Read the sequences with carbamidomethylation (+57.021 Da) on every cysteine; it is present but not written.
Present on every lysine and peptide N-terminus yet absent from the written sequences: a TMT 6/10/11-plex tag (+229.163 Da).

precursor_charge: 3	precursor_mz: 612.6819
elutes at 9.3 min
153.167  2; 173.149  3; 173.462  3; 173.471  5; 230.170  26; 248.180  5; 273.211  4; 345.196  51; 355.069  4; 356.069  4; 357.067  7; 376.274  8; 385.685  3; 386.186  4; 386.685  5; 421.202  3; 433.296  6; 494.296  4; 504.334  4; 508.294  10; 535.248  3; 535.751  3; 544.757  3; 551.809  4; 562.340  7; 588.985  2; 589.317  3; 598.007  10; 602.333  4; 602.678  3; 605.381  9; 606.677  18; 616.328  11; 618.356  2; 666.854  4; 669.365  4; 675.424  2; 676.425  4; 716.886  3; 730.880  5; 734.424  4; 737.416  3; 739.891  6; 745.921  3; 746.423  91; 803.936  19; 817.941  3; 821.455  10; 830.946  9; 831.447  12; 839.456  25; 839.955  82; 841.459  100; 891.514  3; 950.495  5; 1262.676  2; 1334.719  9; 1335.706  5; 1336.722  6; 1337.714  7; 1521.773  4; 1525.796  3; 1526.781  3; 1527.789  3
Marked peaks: 230.17: whole tag, 345.20: b1, 376.27: y1, 504.33: y2, 508.29: b5++, 551.81: b6++, 605.38: y3, 606.68: p-H2O+++, 616.33: b7++, 666.85: b8++, 730.88: b9++, 734.42: y4, 737.42: y9-H2O++, 746.42: y9++, 821.46: y5, 950.50: y6
Putative peptide: DPSKESETQK
Chance of being right: 99%
PTMs: only the fixed ones
Precursor mass error: -0.3 ppm
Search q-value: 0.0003
Source protein: Squalene synthase (CTHT_0047830, G0SAU6)
Organism: Chaetomium thermophilum
Precursor neutral mass: 1835.024 Da
Residues whose order the peaks leave open: P2-K4

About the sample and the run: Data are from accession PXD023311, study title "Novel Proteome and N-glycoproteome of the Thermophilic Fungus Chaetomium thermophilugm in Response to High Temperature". The sample under study is from Thermochaetoides thermophila. Recorded for this sample: strain: CGMCC 3.17990; material: mycelium; medium: CCM medium; time: 3 days growth; temperature: 30, 50 and 55 °C mixed in one TMT set; fraction: 7. The proteins had been digested by trypsin. Recorded with HCD fragmentation (instrument: Q Exactive Plus).